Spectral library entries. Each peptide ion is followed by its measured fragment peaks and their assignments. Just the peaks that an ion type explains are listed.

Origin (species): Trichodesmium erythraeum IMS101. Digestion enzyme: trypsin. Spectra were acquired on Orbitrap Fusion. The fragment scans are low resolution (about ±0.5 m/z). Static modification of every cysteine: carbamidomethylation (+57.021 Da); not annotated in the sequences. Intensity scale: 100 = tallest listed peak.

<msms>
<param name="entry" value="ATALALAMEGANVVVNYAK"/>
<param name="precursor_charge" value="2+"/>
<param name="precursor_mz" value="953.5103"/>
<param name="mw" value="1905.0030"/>
<msms>
<ion m_z="218.2" ab="19" label="y2"/>
<ion m_z="226.1" ab="72" label="b3-H2O"/>
<ion m_z="244.1" ab="27" label="b3"/>
<ion m_z="329.2" ab="22" label="a4"/>
<ion m_z="339.2" ab="48" label="b4-H2O"/>
<ion m_z="357.2" ab="53" label="b4"/>
<ion m_z="381.2" ab="19" label="y3"/>
<ion m_z="410.3" ab="58" label="b5-H2O"/>
<ion m_z="428.3" ab="58" label="b5"/>
<ion m_z="478.2" ab="22" label="y4-NH3"/>
<ion m_z="495.3" ab="76" label="y4"/>
<ion m_z="496.3" ab="32" label="y4 iso1"/>
<ion m_z="523.3" ab="41" label="b6-H2O"/>
<ion m_z="541.3" ab="36" label="b6"/>
<ion m_z="594.3" ab="100" label="y5"/>
<ion m_z="595.4" ab="23" label="y5 iso1"/>
<ion m_z="612.4" ab="23" label="b7"/>
<ion m_z="693.4" ab="44" label="y6"/>
<ion m_z="792.4" ab="19" label="y7"/>
<ion m_z="906.4" ab="21" label="y8"/>
<ion m_z="1034.6" ab="53" label="y10"/>
<ion m_z="1035.5" ab="28" label="y10 iso1"/>
<ion m_z="1163.5" ab="42" label="y11"/>
<ion m_z="1164.5" ab="21" label="y11 iso1"/>
<ion m_z="1294.6" ab="43" label="y12"/>
<ion m_z="1365.6" ab="35" label="y13"/>
<ion m_z="1366.6" ab="21" label="y13 iso1"/>
</msms>
</msms>
Assignment confidence: 99%